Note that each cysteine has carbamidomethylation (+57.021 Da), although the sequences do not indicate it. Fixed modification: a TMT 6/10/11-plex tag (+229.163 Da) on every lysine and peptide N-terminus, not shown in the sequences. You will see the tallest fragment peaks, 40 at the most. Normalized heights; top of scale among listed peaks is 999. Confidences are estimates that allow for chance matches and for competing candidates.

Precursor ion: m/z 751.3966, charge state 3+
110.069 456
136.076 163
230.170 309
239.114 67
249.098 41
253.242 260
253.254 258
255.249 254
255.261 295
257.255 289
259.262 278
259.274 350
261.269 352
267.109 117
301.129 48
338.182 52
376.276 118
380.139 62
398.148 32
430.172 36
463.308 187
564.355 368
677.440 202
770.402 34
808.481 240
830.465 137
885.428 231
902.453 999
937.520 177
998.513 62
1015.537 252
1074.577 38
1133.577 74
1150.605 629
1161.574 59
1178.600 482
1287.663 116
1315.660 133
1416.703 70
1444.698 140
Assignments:
110.069 → Imm-H
136.076 → Imm-Y
230.170 → whole tag
239.114 → HE-CO internal
249.098 → HE-H2O internal
267.109 → HE internal
301.129 → YH internal
376.276 → y1
380.139 → HEM-H2O internal
398.148 → HEM internal
430.172 → YHE internal
463.308 → y2
564.355 → y3
677.440 → y4
770.402 → b5-NH3
808.481 → y5
885.428 → b6-NH3
902.453 → b6
937.520 → y6
998.513 → b7-NH3
1015.537 → b7
1074.577 → y7
1150.605 → a8
1161.574 → b8-NH3
1178.600 → b8
1287.663 → a9
1315.660 → b9
1416.703 → a10
1444.698 → b10
Sequences that fit:
- TREGNDLYHEMITSK | confident, 99%
Modifications: only the fixed ones
Elemental formula: C91[13C]8H160N24[15N]2O31S
Bond coverage: 9 of 14
Organism: Mytilus galloprovincialis
Precursor neutral mass: 2251.168 Da

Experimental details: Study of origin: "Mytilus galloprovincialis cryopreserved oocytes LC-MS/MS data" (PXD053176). Derived from Mytilus galloprovincialis. Sample details: material: oocytes; multiplexed conditions: seawater control, DMSO 1.5 M, ethylene glycol 1.5 M, each cryoprotectant with flash freezing or monitored slow freezing; fraction: 4. Protease for the digest: trypsin. Run on LTQ Orbitrap Elite.